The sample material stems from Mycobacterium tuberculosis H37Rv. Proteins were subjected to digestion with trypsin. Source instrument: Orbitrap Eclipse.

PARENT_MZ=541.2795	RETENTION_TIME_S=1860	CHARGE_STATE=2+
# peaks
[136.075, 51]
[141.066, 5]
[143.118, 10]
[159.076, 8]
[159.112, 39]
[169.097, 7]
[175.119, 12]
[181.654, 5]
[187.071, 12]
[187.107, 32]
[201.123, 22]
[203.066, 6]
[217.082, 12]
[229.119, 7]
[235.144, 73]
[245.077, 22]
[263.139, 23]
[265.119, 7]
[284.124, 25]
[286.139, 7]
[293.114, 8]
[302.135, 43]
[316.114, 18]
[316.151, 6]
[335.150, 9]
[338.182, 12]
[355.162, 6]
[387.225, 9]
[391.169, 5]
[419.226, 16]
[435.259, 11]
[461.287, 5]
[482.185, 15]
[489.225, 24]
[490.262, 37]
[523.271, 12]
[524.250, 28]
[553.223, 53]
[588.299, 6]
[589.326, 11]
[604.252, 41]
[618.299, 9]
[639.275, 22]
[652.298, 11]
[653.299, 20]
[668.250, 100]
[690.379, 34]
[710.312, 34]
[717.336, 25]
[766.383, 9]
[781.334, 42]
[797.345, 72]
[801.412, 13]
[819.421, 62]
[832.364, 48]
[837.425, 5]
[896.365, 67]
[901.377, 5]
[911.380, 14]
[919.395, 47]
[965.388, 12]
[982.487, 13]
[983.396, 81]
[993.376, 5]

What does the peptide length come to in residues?
It contains 11 residues.

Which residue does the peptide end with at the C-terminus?
Lysine (K).

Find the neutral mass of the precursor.
1080.544 Da, where the mass equals 2 times (m/z − 1.00728).

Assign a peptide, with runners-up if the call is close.
1. VYETVAGSGAK - 99%

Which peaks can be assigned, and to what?
136.075 Imm-Y; 201.123 y2-NH3; 235.144 a2; 263.139 b2; 419.226 y5; 490.262 y6; 589.326 y7; 690.379 y8; 801.412 y9-H2O; 819.421 y9; 982.487 y10
Apparently also in the isolation window: VSDLDAM[Oxidation]C[Carbamidomethyl]R (2+, m/z 541.73): 175.119 y1; 187.107 b2; 302.135 b3; 335.150 y2; 482.185 y3; 553.223 y4; 668.250 y5; 781.334 y6; 896.365 y7; 983.396 y8